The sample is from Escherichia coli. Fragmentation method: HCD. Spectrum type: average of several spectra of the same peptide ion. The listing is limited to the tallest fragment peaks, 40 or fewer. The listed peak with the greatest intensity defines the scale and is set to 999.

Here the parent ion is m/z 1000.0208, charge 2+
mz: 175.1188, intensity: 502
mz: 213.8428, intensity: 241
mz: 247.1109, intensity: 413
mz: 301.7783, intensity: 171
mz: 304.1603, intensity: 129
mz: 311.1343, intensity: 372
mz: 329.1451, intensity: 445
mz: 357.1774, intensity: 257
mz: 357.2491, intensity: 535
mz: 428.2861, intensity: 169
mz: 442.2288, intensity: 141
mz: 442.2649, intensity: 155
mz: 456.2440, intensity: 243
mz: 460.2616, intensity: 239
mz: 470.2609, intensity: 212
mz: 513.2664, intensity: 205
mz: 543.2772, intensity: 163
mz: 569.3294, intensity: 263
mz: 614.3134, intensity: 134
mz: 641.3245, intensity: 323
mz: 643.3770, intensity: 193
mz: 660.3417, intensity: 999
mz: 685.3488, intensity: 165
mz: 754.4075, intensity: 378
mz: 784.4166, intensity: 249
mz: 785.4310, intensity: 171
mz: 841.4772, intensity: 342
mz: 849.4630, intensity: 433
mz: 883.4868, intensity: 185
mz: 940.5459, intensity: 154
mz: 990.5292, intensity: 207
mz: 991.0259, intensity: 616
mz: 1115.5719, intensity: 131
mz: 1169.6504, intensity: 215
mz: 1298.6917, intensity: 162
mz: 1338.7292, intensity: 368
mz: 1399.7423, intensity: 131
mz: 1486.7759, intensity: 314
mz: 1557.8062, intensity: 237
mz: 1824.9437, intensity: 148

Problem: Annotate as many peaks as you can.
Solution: {"357.2491": "y3", "428.2861": "y4", "841.4772": "y8", "940.5459": "y9", "1169.6504": "y11", "1298.6917": "y12", "1399.7423": "y13", "1486.7759": "y14", "1557.8062": "y15", "329.1451": "b3", "442.2288": "b4", "513.2664": "b5", "311.1343": "b3-H2O", "357.1774": "internal NEL"}

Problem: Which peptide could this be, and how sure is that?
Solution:
* EAQLASTETQVGNELAPLK (near certain)